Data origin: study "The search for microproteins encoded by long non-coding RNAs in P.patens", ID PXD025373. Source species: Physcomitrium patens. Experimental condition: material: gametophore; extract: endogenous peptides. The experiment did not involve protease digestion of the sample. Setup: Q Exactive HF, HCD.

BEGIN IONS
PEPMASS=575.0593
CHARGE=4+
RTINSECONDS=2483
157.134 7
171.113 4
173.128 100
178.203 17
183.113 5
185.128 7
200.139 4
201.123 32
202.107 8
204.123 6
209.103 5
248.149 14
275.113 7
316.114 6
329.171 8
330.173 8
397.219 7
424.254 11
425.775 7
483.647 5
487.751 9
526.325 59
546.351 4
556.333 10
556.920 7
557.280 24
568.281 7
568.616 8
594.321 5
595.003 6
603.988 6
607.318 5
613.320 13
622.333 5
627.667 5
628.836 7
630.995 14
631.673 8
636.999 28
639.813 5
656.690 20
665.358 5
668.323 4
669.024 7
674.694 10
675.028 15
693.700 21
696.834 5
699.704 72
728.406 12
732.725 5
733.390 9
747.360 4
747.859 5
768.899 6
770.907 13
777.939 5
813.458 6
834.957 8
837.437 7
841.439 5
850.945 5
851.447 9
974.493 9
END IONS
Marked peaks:
- y2-H2O, 171.113
- a2, 173.128
- b2-H2O, 183.113
- b2, 201.123
- int EGE, 316.114
- y4, 397.219
- y9++, 487.751
- y12++, 628.836
- y19+++, 656.690
- y20+++, 699.704
- y21+++, 732.725
- y15++, 770.907
- y16++, 834.957
- y8, 837.437
- y9, 974.493
What it could be: {"TVEGEIKGLNPGKHGFHVHALG": "90%"}
Chemical formula: C103H161N31O29
Calculated monoisotopic mass: 2296.2076 Da
Error: +0.2 ppm
Intensity explained: 40%
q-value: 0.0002
Measured neutral mass: 2296.208 Da